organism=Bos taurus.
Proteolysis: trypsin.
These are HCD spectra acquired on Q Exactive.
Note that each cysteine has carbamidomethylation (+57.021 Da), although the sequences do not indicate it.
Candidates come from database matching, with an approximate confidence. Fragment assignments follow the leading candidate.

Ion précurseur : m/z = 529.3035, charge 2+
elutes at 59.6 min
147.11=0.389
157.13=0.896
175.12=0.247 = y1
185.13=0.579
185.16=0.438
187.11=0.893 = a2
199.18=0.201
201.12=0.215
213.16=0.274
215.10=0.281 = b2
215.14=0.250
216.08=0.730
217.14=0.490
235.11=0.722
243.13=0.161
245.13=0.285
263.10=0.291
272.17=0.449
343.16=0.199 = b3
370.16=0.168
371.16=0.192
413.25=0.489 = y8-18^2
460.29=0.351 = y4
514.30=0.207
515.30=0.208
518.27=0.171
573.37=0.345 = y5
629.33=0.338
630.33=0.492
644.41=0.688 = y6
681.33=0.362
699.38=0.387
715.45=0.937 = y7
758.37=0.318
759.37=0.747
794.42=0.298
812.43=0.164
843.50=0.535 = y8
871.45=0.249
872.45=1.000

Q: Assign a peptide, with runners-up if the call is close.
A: DVQAALTLAR
Reliability: high, 99%
Probably co-isolated: AIIEDLEPR [z=2] - 185.13 -> b2; 272.17 -> y2; 514.30 -> y4; 629.33 -> y5; 758.37 -> y6; 871.45 -> y7